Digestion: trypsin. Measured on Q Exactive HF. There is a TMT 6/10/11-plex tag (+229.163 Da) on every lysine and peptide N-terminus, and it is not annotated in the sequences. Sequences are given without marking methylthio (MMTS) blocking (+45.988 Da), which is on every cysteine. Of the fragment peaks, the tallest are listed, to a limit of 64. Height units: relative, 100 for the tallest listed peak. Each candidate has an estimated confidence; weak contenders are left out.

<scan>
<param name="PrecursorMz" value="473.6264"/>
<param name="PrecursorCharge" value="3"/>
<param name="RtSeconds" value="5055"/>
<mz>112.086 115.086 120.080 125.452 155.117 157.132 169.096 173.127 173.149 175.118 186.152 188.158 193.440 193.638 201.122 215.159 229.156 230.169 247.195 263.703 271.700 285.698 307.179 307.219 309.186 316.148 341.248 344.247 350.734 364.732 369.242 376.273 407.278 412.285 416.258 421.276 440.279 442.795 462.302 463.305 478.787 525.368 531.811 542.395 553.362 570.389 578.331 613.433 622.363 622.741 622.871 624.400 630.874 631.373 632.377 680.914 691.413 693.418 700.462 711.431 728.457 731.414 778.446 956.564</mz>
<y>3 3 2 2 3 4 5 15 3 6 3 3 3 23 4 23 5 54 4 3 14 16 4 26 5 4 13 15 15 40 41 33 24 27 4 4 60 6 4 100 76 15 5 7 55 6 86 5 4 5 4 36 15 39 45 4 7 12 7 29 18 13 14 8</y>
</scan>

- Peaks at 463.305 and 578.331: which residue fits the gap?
  A gap of 115.026 fits aspartate (D), residue mass 115.027.

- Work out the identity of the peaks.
  y1 +K 376.27
y2 +S 463.31
y3 +D 578.33
y4 +I 691.41
y5 +S 778.45
b1++ +R 193.64
b2++ +A 229.16
b3 +L 570.39
b3++ 285.70
b5 +AS 728.46
b5++ 364.73
b6++ +I 421.28
b7 +D 956.56
b7++ 478.79
b2-NH3 440.28
b3-NH3 553.36
b4-NH3 624.40
b5-NH3 711.43
a3 542.40
a5 700.46
internal SI-CO 173.13
internal SI 201.12
internal SID 316.15
imm(R-NH3) 112.09
tag ion 230.17

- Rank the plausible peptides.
  1) RALASIDSK (0.99)

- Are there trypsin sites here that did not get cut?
  1; cleavage was missed after R1.

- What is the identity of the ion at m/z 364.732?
  Identity of m/z 364.732: b5++ - the first 5 residues (RALAS), charge 2+.